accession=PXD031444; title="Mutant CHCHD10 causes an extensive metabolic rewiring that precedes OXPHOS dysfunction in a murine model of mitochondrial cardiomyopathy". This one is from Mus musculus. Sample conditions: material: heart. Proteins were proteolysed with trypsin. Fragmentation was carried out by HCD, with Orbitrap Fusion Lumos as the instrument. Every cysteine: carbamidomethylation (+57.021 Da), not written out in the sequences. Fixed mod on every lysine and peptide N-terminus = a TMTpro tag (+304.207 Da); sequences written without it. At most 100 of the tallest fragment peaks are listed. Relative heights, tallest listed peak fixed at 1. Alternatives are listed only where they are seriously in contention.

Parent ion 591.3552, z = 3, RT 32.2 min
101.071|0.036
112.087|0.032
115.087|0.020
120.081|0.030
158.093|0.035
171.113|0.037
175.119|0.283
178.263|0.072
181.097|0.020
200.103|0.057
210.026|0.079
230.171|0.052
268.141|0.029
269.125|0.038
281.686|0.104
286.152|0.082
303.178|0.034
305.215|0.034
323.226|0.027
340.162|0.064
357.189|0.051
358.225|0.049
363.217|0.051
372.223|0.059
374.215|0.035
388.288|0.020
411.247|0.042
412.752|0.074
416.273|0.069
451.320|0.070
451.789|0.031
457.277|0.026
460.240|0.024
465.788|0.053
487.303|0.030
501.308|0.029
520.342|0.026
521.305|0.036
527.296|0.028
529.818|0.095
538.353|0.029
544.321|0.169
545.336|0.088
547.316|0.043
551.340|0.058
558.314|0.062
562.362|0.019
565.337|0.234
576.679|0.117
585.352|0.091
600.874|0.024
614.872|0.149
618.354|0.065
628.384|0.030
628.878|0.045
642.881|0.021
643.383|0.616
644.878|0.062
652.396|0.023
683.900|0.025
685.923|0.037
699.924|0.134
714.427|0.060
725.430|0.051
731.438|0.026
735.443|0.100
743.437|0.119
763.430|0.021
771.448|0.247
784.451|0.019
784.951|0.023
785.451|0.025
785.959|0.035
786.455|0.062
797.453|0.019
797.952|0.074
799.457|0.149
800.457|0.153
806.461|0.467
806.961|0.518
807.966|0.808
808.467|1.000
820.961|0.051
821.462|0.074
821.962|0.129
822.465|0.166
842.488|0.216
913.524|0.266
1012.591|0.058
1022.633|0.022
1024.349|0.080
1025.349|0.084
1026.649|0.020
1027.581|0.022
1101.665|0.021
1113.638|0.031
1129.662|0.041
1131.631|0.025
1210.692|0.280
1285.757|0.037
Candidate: TRPTVAAGAVGLAQR
Probability correct: 99%
Modified residues: only the fixed ones; Chemical formula: C70[13C]7H135N23[15N]2O22; Bond coverage: 14 of 14; Source protein: Medium-chain specific acyl-CoA dehydrogenase, mitochondrial (Acadm, P45952); Position in protein: 280-294; Protein's organism: Mus musculus; Residues the ladder does not order: none
Ions assigned:
m/z 175.119: y1 +R
m/z 303.178: y2 +Q
m/z 374.215: y3 +A
m/z 487.303: y4 +L
m/z 544.321: y5 +G
m/z 714.427: y7 +AV
m/z 771.448: y8 +G
m/z 842.488: y9 +A
m/z 913.524: y10 +A
m/z 1012.591: y11 +V
m/z 1113.638: y12 +T
m/z 1210.692: y13 +P
m/z 683.900: y14(2+) +R
m/z 562.362: b2 +TR
m/z 281.686: b2(2+)
m/z 465.788: b6(2+)
m/z 501.308: b7(2+) +A
m/z 529.818: b8(2+) +G
m/z 1129.662: b9 +A
m/z 565.337: b9(2+)
m/z 614.872: b10(2+) +V
m/z 1285.757: b11 +G
m/z 699.924: b12(2+) +L
m/z 735.443: b13(2+) +A
m/z 158.093: y1-17
m/z 286.152: y2-17
m/z 357.189: y3-17
m/z 527.296: y5-17
m/z 545.336: b2-17
m/z 743.437: b4-17
m/z 372.223: b4-17(2+)
m/z 457.277: b6-17(2+)
m/z 521.305: b8-17(2+)
m/z 1101.665: a9
m/z 585.352: precursor-18(3+)
m/z 171.113: internal VA
m/z 200.103: internal AQ
m/z 101.071: Q immonium
m/z 112.087: R-17 immonium
m/z 305.215: intact tag